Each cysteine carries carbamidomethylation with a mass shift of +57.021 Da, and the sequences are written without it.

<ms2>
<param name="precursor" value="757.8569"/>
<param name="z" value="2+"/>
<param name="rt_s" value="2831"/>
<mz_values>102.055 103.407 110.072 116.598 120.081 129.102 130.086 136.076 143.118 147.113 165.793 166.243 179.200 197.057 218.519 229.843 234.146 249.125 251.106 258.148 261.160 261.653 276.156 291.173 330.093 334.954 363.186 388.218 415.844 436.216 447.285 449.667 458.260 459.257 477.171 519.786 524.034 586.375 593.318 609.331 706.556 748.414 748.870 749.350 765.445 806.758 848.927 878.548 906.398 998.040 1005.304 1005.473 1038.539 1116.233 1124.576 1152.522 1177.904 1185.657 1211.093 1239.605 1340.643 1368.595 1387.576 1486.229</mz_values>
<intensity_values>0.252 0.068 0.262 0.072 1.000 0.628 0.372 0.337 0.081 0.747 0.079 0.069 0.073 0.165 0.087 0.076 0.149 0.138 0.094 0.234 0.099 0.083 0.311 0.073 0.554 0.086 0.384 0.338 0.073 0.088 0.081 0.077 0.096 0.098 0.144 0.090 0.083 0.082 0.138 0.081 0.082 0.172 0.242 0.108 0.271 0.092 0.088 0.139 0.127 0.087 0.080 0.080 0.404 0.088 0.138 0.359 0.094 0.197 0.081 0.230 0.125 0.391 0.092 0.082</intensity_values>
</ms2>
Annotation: 102.055: E immonium, 120.081: F immonium, 129.102: y1-H2O, 130.086: y1-NH3, 147.113: y1, 197.057: b2-H2O, 258.148: y2-H2O, 276.156: y2, 330.093: b3, 363.186: y3, 477.171: b4, 593.318: y9++, 609.331: y5, 749.350: precursor-NH3++, 1038.539: y8, 1152.522: b9, 1340.643: y11-NH3, 1368.595: b11
Candidate peptides:
  (+42.01)-DGDFCIRVFSEK - probable
Mods: acetylation on the N-terminus | Matched intensity: 54% | Source protein: Calpain-2 catalytic subunit (CAPN2, P17655) | Protein positions: 494-505 | Organism: Homo sapiens | Observed mass: 1513.699 Da | Order not shown by the fragments: D1-D3, C5-R7, V8-F9

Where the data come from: Species sampled: Homo sapiens. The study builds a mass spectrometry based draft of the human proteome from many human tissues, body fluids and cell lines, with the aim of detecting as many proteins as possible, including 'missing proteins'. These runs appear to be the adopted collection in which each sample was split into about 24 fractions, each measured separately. Proteins were proteolysed with trypsin. The method of fragmentation was HCD.